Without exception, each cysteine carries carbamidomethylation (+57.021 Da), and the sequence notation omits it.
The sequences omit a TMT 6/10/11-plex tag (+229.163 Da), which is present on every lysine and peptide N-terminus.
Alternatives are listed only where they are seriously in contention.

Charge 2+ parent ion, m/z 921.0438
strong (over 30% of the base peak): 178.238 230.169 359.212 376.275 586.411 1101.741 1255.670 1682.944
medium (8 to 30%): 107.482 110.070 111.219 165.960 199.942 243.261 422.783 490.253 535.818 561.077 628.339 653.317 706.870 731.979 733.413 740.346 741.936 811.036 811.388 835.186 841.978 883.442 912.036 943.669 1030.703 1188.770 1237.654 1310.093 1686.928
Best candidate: EMYSASKPLK
ID confidence: high
Could also be: nothing close
Mods: only the fixed ones
Bonds covered: 8 of 9
Peak annotations: 376.275 y(1), 586.411 y(3), 943.669 y(4), 1030.703 y(5), 1101.741 y(6), 1188.770 y(7), 741.936 y(9)²⁺, 359.212 b(1), 490.253 b(2), 653.317 b(3), 740.346 b(4), 811.388 b(5), 1255.670 b(7), 628.339 b(7)²⁺, 733.413 b(9)²⁺, 1237.654 b(7)-H2O, 912.036 parent-H2O²⁺, 230.169 tag ion

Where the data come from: The sample comes from Felis catus. Recorded for this sample: material: kidney cortex. The sample was digested using trypsin. Tandem mass spectra were obtained on Orbitrap Fusion Lumos.